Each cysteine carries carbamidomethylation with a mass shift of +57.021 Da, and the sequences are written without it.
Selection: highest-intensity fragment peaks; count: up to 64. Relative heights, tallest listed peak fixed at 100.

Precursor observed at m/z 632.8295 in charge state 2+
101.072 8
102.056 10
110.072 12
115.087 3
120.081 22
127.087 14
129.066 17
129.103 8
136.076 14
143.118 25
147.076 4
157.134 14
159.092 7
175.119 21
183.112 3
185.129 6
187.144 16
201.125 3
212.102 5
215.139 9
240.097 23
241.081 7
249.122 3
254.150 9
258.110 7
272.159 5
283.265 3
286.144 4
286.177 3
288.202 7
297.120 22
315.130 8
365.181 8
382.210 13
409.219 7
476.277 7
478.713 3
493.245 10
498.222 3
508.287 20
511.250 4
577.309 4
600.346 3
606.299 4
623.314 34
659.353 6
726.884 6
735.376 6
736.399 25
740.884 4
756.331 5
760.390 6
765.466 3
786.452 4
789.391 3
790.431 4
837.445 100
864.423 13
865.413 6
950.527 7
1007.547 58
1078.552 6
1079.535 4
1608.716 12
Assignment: EQGITIDVAYR (0.99)
Modified residues: none
Formula: C55H89N15O19
Calculated monoisotopic mass: 1263.6459 Da
Mass error: -1.2 ppm
Share of listed intensity explained: 58%
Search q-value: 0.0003
Protein match: Bifunctional enzyme CysN/CysC (cysNC, O50274)
Protein positions: 87-97
Organism: Pseudomonas aeruginosa
Neutral mass: 1263.644 Da
Identified fragments:
mz,ion
101.072,imm Q
102.056,a1
136.076,imm Y
175.119,y1
187.144,internal IT-CO
215.139,internal IT
240.097,b2-H2O
241.081,b2-NH3
254.150,internal GIT-H2O
258.110,b2
272.159,internal GIT
297.120,b3-H2O
315.130,b3
409.219,y3
508.287,y4
511.250,b5-H2O
623.314,y5
736.399,y6
837.445,y7
950.527,y8
1007.547,y9

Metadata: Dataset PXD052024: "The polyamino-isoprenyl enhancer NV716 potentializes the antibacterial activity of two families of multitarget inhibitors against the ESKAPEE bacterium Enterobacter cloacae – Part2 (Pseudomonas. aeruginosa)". The sample was prepared from Pseudomonas aeruginosa BWHPSA046. Experimental condition: strain: PAO1; material: total cell lysate; extract: streptavidin enrichment of desthiobiotin-clicked proteins. Proteins were digested with trypsin. What were the spectra measured on? Q Exactive Plus. The peak lists were processed by MaxQuant, which moves fragments of known charge to their 1+ m/z.